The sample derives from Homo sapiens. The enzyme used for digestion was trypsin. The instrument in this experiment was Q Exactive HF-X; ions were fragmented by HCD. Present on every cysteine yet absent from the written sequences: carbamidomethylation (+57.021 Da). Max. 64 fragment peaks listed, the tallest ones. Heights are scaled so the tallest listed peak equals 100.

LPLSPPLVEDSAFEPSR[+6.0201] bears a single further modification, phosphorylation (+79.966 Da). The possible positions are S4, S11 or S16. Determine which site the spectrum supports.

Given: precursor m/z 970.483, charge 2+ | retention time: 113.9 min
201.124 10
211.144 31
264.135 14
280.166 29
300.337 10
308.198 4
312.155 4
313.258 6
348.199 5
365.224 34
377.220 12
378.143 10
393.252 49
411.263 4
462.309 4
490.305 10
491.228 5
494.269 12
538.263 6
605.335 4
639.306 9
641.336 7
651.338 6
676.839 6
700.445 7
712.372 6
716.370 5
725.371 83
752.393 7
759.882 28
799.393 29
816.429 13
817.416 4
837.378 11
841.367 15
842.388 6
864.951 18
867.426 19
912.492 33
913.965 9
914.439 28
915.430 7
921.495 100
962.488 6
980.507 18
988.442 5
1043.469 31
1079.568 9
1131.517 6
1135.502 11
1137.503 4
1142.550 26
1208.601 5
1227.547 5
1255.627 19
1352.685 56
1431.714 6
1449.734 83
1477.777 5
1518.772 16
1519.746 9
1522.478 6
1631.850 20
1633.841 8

The evidence from y13++ at 725.371, y12 at 1352.685 and y13 at 1449.734 fits S4 and not S11. A fit to y13++ at 725.371, y12 at 1352.685 and y13 at 1449.734 is obtained with S4 and not with S16. The site is S4, and the peptide is written LPLS[+79.9663]PPLVEDSAFEPSR[+6.0201].

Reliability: confident, 98%
Assignments: 211.144: b2, 308.198: int(PPL), 348.199: y3-NH3, 365.224: y3, 378.143: int(PLS[+79.9663]), 393.252: b4-H3PO4, 490.305: b5-H3PO4, 491.228: b4, 494.269: y4, 641.336: y5, 651.338: int(PPLVED), 676.839: y12++, 700.445: b7-H3PO4, 712.372: y6, 716.370: y13-H2O++, 725.371: y13++, 759.882: y14-H3PO4++, 816.429: y15-H3PO4++, 864.951: y16-H3PO4++, 914.439: y8, 921.495: precursor-H3PO4++, 1043.469: y9, 1142.550: y10, 1255.627: y11, 1352.685: y12, 1431.714: y13-H2O, 1449.734: y13, 1477.777: b14-H3PO4, 1518.772: y14-H3PO4, 1631.850: y15-H3PO4